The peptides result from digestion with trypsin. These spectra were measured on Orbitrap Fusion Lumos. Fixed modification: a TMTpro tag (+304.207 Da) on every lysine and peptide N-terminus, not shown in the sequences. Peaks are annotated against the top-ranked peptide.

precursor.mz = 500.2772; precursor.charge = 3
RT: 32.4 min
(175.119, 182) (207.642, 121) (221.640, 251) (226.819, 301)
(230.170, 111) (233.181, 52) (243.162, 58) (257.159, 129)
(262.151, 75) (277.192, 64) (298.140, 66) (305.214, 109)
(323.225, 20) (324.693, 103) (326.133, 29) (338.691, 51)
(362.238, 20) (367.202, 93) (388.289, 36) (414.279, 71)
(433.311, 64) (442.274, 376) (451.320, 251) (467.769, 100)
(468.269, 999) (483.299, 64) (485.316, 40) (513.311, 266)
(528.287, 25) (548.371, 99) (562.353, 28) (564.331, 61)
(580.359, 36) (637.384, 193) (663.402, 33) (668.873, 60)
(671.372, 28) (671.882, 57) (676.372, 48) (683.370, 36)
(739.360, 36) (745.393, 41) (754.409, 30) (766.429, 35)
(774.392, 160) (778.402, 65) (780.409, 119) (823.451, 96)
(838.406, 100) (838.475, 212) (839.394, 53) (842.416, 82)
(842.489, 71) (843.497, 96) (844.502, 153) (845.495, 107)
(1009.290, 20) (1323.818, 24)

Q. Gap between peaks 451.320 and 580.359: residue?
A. Difference 129.039, in line with glutamate (E) (residue mass 129.043).

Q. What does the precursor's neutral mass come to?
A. 1497.810 Da, found by subtracting 1.00728 from the m/z and multiplying the difference by 3.

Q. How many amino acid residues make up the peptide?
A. It has 8 residues.

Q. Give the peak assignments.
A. y1 +K = 451.32, y2 +E = 580.36, y3 +G = 637.38, y4 +E = 766.43, y5 +G = 823.45, b1 +H = 442.27, b1 2+ = 221.64, b2 +A = 513.31, b2 2+ = 257.16, b3 +Y = 676.37, b3 2+ = 338.69, b4 2+ +G = 367.20, y1-H2O = 433.31, y2-H2O = 562.35, a1 = 414.28, a2 = 485.32, intact tag = 305.21

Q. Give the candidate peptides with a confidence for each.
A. HAYGEGEK 0.99

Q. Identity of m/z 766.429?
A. Peak m/z 766.429 -> y4: the last 4 residues (EGEK), charge 1+.